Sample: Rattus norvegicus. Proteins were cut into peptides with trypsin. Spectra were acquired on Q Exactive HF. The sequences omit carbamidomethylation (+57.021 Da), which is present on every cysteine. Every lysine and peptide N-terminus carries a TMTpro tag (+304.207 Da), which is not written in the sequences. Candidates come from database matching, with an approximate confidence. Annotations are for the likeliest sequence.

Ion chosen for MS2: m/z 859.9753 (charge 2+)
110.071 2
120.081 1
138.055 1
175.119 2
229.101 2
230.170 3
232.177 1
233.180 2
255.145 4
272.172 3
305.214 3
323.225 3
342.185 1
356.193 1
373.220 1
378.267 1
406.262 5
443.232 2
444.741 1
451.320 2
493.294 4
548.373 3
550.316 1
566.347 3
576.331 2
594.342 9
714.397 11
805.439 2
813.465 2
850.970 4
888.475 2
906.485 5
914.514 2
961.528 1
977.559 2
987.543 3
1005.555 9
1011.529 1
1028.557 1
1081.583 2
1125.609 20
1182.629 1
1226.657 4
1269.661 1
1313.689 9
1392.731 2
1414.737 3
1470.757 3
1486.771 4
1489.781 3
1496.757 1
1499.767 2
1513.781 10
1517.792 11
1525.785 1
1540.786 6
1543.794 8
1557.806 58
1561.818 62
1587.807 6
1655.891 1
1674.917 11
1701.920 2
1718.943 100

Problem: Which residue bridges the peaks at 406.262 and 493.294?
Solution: Between the peaks lies a gap of 87.032, matching serine (S), for which the residue mass is 87.032.

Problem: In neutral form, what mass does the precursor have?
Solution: The neutral mass is 1717.936 Da, from (m/z − 1.00728) × 2.

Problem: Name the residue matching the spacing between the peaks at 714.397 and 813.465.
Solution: Observed difference: 99.068. Matching residue: valine (V). Residue mass: 99.068.

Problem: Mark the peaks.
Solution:
175.119  y1
255.145  y2-NH3
272.172  y2
305.214  whole tag
342.185  internal PML
356.193  y3-NH3
373.220  y3
378.267  a1
406.262  b1
443.232  internal PMLT
493.294  b2
566.347  a3
576.331  b3-H2O
594.342  b3
714.397  y6
805.439  b5
813.465  y7
850.970  precursor-H2O++
888.475  b6-H2O
906.485  b6
914.514  y8
977.559  a7
987.543  b7-H2O
1005.555  b7
1011.529  y9-NH3
1028.557  y9
1125.609  y10
1226.657  y11
1313.689  y12
1718.943  precursor

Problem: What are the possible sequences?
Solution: TSTPNTVPMLTPR
Posterior probability: 99%

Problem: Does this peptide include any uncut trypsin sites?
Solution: No.

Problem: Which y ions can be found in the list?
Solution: y1, y2, y3, y6, y7, y8, y9, y10, y11 and y12.

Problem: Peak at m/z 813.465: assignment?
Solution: m/z 813.465 is identified as y7, representing the last 7 residues (VPMLTPR), charge 1+.